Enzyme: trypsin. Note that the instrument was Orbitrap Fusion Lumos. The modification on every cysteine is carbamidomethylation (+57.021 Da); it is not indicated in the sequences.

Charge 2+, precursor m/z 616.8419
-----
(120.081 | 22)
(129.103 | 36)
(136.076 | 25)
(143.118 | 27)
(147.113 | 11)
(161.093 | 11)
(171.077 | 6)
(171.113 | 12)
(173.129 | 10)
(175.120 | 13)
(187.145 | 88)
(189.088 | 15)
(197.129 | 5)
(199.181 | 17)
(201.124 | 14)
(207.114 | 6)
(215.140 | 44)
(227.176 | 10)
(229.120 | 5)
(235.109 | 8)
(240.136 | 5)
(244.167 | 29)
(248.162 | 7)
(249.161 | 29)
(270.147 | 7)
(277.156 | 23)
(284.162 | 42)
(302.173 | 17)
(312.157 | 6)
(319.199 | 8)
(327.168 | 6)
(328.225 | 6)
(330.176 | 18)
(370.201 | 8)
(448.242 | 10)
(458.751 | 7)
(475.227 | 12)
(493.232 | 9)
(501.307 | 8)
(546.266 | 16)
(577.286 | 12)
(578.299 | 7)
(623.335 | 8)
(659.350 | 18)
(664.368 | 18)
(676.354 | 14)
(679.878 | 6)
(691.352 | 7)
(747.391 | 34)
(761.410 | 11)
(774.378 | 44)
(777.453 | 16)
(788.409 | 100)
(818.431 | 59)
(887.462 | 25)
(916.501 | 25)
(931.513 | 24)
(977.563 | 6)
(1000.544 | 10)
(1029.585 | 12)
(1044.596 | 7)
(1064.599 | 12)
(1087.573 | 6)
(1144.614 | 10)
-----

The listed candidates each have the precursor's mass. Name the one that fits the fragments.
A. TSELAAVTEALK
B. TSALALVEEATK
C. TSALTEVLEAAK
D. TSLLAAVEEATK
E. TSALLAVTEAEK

Option D. Matched b and y fragment ions: 3 for A, 8 for B, 3 for C, 12 for D and 6 for E.

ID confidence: very strong
Ions assigned: 147.113 y1; 248.162 y2; 319.199 y3; 448.242 y4; 577.286 y5; 676.354 y6; 747.391 y7; 818.431 y8; 931.513 y9; 1044.596 y10; 189.088 b2; 302.173 b3; 129.103 y1-18; 171.077 b2-18; 284.162 b3-18; 161.093 a2